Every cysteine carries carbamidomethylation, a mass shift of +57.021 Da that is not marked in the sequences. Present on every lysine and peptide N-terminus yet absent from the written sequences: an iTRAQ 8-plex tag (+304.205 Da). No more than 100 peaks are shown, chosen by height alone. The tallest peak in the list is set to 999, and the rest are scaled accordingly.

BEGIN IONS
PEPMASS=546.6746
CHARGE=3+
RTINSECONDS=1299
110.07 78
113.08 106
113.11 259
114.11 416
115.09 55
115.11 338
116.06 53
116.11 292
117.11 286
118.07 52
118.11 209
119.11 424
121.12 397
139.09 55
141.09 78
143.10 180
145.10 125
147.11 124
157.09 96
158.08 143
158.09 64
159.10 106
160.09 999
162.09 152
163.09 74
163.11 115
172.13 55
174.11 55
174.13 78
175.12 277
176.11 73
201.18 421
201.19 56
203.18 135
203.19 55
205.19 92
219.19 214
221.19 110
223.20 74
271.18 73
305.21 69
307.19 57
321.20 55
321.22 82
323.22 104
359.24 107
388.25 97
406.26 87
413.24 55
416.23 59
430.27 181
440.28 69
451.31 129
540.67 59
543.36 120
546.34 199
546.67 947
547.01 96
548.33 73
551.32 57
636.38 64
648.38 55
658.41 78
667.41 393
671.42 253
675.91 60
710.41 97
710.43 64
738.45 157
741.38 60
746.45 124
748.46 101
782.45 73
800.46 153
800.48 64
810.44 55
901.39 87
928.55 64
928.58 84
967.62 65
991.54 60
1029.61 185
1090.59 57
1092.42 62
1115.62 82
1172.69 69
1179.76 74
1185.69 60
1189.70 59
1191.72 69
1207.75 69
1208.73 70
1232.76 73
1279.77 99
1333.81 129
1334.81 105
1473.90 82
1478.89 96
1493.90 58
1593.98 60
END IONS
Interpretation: TKEQLAALR
Confidence: 99%
Modifications: only the fixed ones
Calculated mass: 1637.0086 Da
Mass error: -4.0 ppm
Matched intensity: 45%
Cleavages seen: 8 of 8
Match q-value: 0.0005
Precursor neutral mass: 1637.002 Da
Fragment ions: 546.67 (parent(3+)) | 119.11 (reporter) | 114.11 (reporter) | 121.12 (reporter) | 667.41 (b7-NH3(2+)) | 115.11 (reporter) | 116.11 (reporter) | 117.11 (reporter) | 175.12 (y1) | 113.11 (reporter) | 671.42 (y6) | 118.11 (reporter) | 430.27 (y4) | 800.46 (y7) | 543.36 (y5) | 359.24 (y3) | 1279.77 (b6) | 547.01 (parent(3+) 13C) | 406.26 (b1) | 782.45 (y7-H2O) | 271.18 (y2-NH3) | 548.33 (b4(2+)) | 1232.76 (y8) | 1208.73 (b5) | 1191.72 (b5-NH3) | 967.62 (b3) | 158.09 (y1-NH3) | 675.91 (b7(2+)) | 540.67 (parent-H2O(3+)) | 413.24 (y4-NH3)

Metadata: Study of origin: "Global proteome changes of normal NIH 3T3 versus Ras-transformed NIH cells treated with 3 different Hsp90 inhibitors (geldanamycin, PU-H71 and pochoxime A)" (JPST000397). The biological source of the sample is Mus musculus. Recorded for this sample: material: cultured fibroblast cells; time: 24 h treatment; medium: DMEM with 10% fetal bovine serum; mixed in run: normal NIH-3T3 and Ras-transformed NIH-3T3 cells treated with vehicle (DMSO), geldanamycin, PU-H71 or pochoxime A. Digestion enzyme: trypsin. Data acquired on TripleTOF 5600.